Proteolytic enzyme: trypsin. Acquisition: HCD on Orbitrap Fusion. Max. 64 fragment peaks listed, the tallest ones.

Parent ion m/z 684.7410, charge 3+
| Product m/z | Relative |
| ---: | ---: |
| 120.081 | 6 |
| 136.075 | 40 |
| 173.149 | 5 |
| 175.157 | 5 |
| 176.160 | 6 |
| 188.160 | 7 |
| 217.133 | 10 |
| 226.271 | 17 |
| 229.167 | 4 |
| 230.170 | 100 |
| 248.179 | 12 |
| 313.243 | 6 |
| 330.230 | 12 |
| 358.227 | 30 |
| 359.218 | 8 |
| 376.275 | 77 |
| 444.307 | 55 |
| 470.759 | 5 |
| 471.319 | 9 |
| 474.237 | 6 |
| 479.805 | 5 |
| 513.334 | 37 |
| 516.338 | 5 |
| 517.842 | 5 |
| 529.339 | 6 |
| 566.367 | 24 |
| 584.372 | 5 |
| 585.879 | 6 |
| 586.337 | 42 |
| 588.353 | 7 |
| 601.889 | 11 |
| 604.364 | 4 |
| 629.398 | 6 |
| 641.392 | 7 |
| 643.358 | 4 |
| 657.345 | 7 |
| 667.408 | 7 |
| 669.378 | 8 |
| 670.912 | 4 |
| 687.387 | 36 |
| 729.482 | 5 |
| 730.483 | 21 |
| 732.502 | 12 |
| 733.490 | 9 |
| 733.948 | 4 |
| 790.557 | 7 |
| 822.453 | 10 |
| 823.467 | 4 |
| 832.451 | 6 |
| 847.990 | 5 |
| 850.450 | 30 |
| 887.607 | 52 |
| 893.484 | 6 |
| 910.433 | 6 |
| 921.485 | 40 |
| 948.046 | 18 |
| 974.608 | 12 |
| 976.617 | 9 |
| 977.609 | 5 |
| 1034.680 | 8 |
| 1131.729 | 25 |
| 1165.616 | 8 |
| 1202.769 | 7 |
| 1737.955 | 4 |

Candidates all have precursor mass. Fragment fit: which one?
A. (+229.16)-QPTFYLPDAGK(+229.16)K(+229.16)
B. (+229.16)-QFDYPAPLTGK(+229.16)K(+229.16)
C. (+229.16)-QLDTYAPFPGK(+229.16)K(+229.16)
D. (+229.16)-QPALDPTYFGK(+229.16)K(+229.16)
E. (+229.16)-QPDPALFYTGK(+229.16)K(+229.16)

C

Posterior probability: 99%
Fragment assignments:
mz,ion
376.275,y1
790.557,y3
887.607,y4
444.307,y4++
1034.680,y5
517.842,y5++
1131.729,y6
566.367,y6++
1202.769,y7
601.889,y7++
733.948,y9++
847.990,y11++
358.227,b1
471.319,b2
586.337,b3
687.387,b4
850.450,b5
921.485,b6
1165.616,b8
669.378,b4-H2O
832.451,b5-H2O
330.230,a1
822.453,a5
120.081,imm. F
136.075,imm. Y
230.170,tag ion